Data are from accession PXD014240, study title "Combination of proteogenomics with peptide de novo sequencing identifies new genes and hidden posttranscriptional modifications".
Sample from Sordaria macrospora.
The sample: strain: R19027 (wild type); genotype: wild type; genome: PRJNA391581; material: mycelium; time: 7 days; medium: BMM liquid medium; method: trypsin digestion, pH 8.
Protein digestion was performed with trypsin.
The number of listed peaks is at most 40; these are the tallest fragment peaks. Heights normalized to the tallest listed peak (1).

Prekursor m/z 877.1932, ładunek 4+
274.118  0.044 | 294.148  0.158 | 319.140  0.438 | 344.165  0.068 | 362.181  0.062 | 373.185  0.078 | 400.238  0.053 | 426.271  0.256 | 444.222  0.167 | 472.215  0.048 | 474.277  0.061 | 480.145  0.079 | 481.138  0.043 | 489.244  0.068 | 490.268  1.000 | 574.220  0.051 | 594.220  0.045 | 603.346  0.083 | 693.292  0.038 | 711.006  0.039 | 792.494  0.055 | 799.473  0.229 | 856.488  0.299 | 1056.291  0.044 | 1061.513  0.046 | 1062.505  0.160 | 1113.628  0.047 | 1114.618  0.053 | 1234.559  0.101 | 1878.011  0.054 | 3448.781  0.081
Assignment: GNFVAPTLLTDVNHTMTVMTEETFGPVIPVM[Oxidation]K (prob. 90%)
Modified residues: oxidation on M31 | Molecular formula: C156H249N37O48S3 | Calculated mass: 3504.7343 Da | Intensity explained: 68% | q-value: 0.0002 | Organism: Sordaria macrospora | Neutral mass: 3504.744 Da | Stretches of unproven order: G1-F3, V4-A5, P6-F24, P26-V27, P29-V30, M31-K32
Peak identities:
| m/z | ion |
|---|---|
| 294.15 | y(2) |
| 319.14 | b(3) |
| 344.17 | int PVM[Oxidation] |
| 400.24 | y(7)²⁺ |
| 426.27 | y(4)-CH4SO |
| 472.22 | b(5)-NH3 |
| 489.24 | b(5) |
| 490.27 | y(4) |
| 603.35 | y(5) |
| 792.49 | y(8)-CH4SO |
| 799.47 | y(7) |
| 856.49 | y(8) |